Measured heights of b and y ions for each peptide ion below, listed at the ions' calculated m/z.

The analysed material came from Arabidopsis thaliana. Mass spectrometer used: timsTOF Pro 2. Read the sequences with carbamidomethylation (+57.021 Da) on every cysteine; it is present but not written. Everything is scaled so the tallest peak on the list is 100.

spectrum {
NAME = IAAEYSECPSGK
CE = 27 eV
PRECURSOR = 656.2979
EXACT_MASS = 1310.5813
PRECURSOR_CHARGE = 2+
m/z	intensité	attribution
256.166	100	b3
385.208	65	b4
388.219	65	y4
548.250	72	y5
677.292	58	y6
764.324	32	y7
764.346	31	b7
924.377	38	b8
927.388	52	y8
1021.430	34	b9
1056.430	59	y9
1127.467	15	y10
}

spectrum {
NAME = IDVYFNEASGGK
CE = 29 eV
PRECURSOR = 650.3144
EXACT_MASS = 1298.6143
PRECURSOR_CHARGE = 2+
m/z	intensité	attribution
229.118	50	b2
328.187	31	b3
348.188	34	y4
419.225	19	y5
491.250	37	b4
548.267	32	y6
638.318	30	b5
662.310	27	y7
809.379	100	y8
972.442	49	y9
1071.510	15	y10
1186.537	15	y11
}

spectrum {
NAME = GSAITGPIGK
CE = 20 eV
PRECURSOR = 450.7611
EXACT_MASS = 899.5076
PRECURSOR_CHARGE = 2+
m/z	intensité	attribution
204.134	33	y2
216.098	9	b3
329.182	18	b4
414.271	24	y4
430.230	18	b5
471.293	63	y5
572.340	100	y6
584.304	15	b7
685.424	77	y7
697.388	15	b8
754.409	21	b9
756.461	14	y8
}

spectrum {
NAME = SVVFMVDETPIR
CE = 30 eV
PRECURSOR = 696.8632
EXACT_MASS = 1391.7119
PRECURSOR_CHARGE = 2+
m/z	intensité	attribution
433.245	44	b4
486.303	95	y4
730.373	42	y6
829.441	100	y7
960.482	15	y8
1107.550	57	y9
1206.619	67	y10
}

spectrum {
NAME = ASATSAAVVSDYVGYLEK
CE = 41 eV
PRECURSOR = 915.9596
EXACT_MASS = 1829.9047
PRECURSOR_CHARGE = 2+
m/z	intensité	attribution
276.155	100	y2
389.239	66	y3
418.193	49	b5
489.230	75	b6
560.267	99	b7
609.324	50	y5
659.336	27	b8
708.393	20	y6
758.404	60	b9
845.436	40	b10
871.456	61	y7
986.483	79	y8
1073.515	52	y9
1172.583	39	y10
1222.595	78	b13
1271.652	37	y11
1342.689	71	y12
1413.726	44	y13
1442.680	36	b15
1500.758	32	y14
1601.806	13	y15
}

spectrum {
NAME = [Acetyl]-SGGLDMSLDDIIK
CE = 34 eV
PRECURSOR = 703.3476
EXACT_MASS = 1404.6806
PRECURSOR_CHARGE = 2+
m/z	intensité	attribution
244.093	100	b3
260.197	43	y2
472.204	32	b5
488.308	26	y4
603.335	77	y5
716.419	43	y6
803.451	72	y7
918.387	18	b9
934.491	42	y8
1049.518	45	y9
1162.602	22	y10
}

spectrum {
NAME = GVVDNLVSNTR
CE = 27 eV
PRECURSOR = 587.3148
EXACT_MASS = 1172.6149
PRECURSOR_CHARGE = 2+
m/z	intensité	attribution
276.167	100	y2
477.242	94	y4
485.235	27	b5
576.310	71	y5
598.320	52	b6
689.394	48	y6
697.388	88	b7
803.437	28	y7
918.464	65	y8
1017.532	30	y9
}

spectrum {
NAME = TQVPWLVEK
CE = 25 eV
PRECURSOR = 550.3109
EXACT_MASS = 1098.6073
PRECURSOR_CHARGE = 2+
m/z	intensité	attribution
230.114	50	b2
329.182	62	b3
375.224	29	y3
674.387	10	y5
725.398	46	b6
771.440	100	y6
870.508	49	y7
}

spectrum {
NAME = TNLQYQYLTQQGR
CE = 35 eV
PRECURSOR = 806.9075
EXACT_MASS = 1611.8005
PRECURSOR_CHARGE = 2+
m/z	intensité	attribution
329.182	82	b3
360.199	74	y3
457.241	47	b4
488.258	62	y4
589.305	62	y5
620.304	100	b5
702.389	50	y6
748.362	39	b6
865.453	90	y7
911.426	45	b7
993.511	45	y8
1024.510	53	b8
1156.575	63	y9
1284.633	49	y10
}

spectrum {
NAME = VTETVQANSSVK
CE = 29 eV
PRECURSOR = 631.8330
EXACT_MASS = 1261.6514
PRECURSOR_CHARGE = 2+
m/z	intensité	attribution
201.123	31	b2
333.213	28	y3
431.214	56	b4
530.282	27	b5
534.288	47	y5
605.325	46	y6
733.384	100	y7
832.452	33	y8
843.421	22	b8
930.453	35	b9
933.500	33	y9
1062.543	35	y10
}

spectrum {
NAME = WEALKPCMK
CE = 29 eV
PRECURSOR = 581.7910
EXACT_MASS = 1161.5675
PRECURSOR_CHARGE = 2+
m/z	intensité	attribution
316.129	94	b2
387.166	91	b3
535.237	93	y4
628.345	84	b5
663.332	51	y5
725.398	70	b6
776.416	91	y6
847.453	72	y7
976.495	100	y8
1016.469	23	b8
}

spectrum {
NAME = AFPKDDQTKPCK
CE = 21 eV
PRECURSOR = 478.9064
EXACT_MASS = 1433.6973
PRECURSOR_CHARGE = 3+
m/z	intensité	attribution
404.196	75	y3
438.716	71	y7^2
532.291	49	y4
560.277	85	y9^2
608.803	100	y10^2
991.451	36	y8
}

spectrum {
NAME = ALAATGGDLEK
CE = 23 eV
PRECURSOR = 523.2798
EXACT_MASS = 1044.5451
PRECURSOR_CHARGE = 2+
m/z	intensité	attribution
561.288	77	y5
618.309	14	y6
719.357	72	y7
790.394	100	y8
861.431	67	y9
}

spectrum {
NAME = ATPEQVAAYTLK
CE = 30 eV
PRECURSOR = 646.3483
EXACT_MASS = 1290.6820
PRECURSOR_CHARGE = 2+
m/z	intensité	attribution
361.245	100	y3
399.187	82	b4
595.345	66	y5
666.382	71	y6
697.352	42	b7
765.451	52	y7
893.509	99	y8
1022.552	26	y9
1119.604	64	y10
}